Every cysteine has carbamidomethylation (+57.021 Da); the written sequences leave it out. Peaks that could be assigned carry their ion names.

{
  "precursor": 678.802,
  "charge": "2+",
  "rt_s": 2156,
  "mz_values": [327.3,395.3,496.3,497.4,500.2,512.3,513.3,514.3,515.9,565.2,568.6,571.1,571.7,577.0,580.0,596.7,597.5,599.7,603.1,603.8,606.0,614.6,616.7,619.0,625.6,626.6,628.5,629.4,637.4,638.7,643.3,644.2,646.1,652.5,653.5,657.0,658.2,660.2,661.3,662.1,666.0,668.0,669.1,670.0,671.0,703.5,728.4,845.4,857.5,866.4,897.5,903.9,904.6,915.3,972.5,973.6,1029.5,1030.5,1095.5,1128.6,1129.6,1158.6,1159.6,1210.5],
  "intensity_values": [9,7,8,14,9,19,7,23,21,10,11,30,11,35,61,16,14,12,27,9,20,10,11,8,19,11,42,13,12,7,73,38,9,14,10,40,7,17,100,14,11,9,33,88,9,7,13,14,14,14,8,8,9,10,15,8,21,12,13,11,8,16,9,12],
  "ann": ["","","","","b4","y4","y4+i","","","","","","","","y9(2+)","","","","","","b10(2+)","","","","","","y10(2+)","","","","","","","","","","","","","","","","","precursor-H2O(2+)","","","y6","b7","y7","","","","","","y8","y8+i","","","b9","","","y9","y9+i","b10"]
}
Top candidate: TPWDETDHIDK
Posterior probability: 0.90
Close rivals: none
Modified residues: none
Calculated monoisotopic mass: 1355.5994 Da
Explained intensity: 30%
Bonds covered: 8 of 10
Order taken from the database: T6-D7, H8-I9

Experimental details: The sample was prepared from Mus musculus. The sample: run type: fraction series; material: brain; extract: whole proteome, in-gel tryptic digest; fraction: 3. The digest was prepared with trypsin. Instrument and fragmentation method: LTQ Orbitrap, CID. Fragment m/z values are accurate only to about 0.5.